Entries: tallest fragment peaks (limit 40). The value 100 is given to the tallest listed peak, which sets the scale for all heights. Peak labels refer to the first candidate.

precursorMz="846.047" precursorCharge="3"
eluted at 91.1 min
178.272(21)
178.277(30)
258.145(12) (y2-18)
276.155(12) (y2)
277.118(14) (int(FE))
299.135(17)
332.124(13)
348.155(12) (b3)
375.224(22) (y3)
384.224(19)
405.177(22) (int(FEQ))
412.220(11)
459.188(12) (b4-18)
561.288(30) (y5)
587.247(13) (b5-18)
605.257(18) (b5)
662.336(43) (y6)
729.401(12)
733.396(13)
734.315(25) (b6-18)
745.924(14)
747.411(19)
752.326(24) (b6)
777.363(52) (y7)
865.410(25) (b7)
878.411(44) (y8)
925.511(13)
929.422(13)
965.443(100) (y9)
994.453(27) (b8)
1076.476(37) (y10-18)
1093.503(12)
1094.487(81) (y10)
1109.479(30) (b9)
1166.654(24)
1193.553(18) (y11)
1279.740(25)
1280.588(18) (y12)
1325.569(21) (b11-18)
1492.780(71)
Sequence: EAFEQFLEDFSVQ(deam)STDTGEVEK (prob. 98%)
Intensity explained: 68%
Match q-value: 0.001
Observed mass: 2535.119 Da
Order not fixed by the main ion series: E1-F3, E4-Q5, G18-E19, E21-K22

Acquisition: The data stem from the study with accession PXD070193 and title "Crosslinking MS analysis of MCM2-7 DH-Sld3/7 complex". The sample under study is from Saccharomyces cerevisiae. Conditions of this sample: run type: fraction series; material: purified MCM2-7 double hexamer-Sld3/Sld7 protein complex; treatment: BS3 crosslinking; dose: 5 mM BS3; extract: tryptic peptides, size exclusion enriched crosslinked peptides; fraction: SEC fraction 8. Enzyme used for proteolysis: trypsin. Recorded on Orbitrap Fusion Lumos.